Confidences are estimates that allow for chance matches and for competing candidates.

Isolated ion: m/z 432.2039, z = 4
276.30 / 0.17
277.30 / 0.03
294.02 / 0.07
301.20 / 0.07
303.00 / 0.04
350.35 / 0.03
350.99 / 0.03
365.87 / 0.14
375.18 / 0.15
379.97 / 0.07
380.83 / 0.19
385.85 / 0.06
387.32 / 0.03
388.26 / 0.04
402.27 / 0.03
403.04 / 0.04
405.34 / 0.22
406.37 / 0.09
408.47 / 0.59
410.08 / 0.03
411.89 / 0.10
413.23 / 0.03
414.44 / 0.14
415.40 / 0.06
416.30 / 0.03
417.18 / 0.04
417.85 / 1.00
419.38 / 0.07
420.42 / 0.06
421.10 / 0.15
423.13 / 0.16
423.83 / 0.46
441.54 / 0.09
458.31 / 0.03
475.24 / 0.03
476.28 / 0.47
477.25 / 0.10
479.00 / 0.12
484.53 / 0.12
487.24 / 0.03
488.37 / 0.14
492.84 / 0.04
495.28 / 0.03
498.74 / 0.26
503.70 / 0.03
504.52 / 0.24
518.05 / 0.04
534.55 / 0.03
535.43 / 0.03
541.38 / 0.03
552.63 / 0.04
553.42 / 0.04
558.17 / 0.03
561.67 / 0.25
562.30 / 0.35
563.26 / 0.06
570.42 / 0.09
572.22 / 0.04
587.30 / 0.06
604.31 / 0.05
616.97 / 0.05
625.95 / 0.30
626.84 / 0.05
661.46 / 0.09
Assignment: SKGPSDHHEFQAETR
Estimated probability: 99%
Runners-up: none found
Modifications: none
Calculated monoisotopic mass: 1724.7867 Da
Precursor error: -0.1 ppm
Explained intensity: 45%
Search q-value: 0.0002
Residues the ladder does not order: S1-K2, G3-H8, T14-R15
Assignments: 276.30: y2; 375.18: b10 3+; 405.34: y3; 417.85: b11 3+; 423.83: b8 2+; 476.28: y4; 477.25: y4 isotope; 484.53: b13 3+; 488.37: b9 2+; 504.52: y13 3+; 604.31: y5; 625.95: b11 2+; 661.46: b12 2+

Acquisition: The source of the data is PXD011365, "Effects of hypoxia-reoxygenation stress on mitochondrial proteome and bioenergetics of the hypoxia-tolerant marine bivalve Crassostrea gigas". The sample analysed here came from Magallana gigas. Recorded for this sample: material: gill mitochondria; extract: phosphoprotein-enriched mitochondrial proteins. enzyme=trypsin. Fragment masses are of low resolution, good to about 0.5 m/z.